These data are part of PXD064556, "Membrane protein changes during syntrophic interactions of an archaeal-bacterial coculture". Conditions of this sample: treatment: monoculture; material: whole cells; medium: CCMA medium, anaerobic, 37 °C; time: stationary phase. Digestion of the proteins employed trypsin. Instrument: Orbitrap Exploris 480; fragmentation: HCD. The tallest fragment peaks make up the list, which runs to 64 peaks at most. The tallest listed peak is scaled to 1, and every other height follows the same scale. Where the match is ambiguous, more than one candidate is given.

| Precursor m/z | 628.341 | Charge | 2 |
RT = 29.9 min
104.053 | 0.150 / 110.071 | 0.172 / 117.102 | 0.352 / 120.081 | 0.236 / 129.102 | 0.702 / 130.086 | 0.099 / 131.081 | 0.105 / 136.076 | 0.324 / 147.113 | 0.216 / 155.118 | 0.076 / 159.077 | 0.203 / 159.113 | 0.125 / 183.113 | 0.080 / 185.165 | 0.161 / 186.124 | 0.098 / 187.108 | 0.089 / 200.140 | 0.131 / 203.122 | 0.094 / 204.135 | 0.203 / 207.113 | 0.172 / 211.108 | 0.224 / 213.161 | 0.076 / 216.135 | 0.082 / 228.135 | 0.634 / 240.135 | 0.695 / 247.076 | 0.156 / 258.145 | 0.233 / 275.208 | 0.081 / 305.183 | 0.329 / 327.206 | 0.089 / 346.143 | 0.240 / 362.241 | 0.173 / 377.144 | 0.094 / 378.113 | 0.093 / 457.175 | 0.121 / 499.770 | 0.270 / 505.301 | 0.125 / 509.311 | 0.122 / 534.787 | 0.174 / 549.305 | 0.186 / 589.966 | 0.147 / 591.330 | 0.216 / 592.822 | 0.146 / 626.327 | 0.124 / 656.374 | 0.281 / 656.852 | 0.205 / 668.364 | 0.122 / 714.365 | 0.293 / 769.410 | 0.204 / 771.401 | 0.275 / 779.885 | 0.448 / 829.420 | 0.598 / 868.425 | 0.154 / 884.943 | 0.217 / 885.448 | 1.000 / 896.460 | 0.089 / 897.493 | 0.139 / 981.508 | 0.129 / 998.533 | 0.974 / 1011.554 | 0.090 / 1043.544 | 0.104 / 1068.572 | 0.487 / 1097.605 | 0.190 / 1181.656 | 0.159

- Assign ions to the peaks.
    147.113 y1
  275.208 y2
  362.241 y3
  509.311 y4
  656.374 y5
  771.401 y6
  885.448 y7
  998.533 y8
  499.770 y8++
  1097.605 y9
  549.305 y9++
  592.822 y10++
  159.077 b2
  258.145 b3
  129.102 y1-H2O
  130.086 y1-NH3
  868.425 y7-NH3
  981.508 y8-NH3
  240.135 b3-H2O
  131.081 a2
  377.144 internal NDF
  120.081 immonium F

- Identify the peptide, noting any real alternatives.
  ASVLNDFFSKK (prob. 0.99)
Probably co-isolated: VQVMDMLGNKTYSITGK/3 at m/z 628.99, with y2 204.135, b2 228.135, y3 305.183, b3 327.206, y5 505.301, y6 668.364, y7 769.410, y9 1011.554, y10 1068.572, y11 1181.656